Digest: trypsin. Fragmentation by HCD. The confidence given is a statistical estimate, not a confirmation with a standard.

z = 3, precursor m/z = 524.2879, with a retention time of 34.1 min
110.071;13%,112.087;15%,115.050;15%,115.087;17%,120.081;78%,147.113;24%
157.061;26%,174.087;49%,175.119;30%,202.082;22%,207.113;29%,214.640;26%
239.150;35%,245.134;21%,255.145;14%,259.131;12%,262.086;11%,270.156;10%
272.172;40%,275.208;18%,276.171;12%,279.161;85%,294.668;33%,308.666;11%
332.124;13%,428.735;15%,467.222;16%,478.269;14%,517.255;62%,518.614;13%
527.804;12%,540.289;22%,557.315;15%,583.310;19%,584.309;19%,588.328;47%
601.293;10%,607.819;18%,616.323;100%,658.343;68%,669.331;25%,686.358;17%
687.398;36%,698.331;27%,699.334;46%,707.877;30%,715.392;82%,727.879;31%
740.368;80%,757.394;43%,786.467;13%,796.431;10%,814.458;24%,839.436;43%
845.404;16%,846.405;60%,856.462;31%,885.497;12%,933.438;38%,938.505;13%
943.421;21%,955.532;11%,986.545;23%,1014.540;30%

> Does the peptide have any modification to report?
Yes, it has carbamidomethylation on C4.

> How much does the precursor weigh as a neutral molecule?
Subtract 1.00728 from the m/z and multiply the result by 3: 1569.842 Da.

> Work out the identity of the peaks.
y1+: 175.119
y2+: 272.172
y3++: 214.640
y4+: 557.315
y4++: 279.161
y5+: 686.358
y6+: 757.394
y7+: 856.462
y7++: 428.735
y8+: 955.532
y8++: 478.269
y9++: 527.804
y10++: 607.819
y11++: 658.343
b4+: 517.255
b4++: 259.131
b5+: 616.323
b5++: 308.666
b6+: 715.392
b7+: 814.458
b8+: 885.497
b9+: 1014.540
y2-NH3+: 255.145
y4-NH3+: 540.289
y4-H2O++: 270.156
y5-NH3+: 669.331
y6-NH3+: 740.368
y7-NH3+: 839.436
y8-NH3+: 938.505
y12-NH3++: 727.879
b2-NH3+: 239.150
b2-NH3++: 120.081
a5+: 588.328
a6+: 687.398
a7+: 786.467
a9+: 986.545
precursor-NH3+++: 518.614
int(TC[Carbamidomethyl]): 262.086
immonium R-NH3: 112.087

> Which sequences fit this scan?
VRTC[Carbamidomethyl]VVVAEERPR
Confidence: 0.99

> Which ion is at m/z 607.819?
mz=607.819; ion=y10++; description=the last 10 residues (CVVVAEERPR), charge 2+

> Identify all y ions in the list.
y1, y2, y3, y4, y5, y6, y7, y8, y9, y10 and y11.

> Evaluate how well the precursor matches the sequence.
The deviation from the calculated m/z of 524.2876 is +0.6 ppm.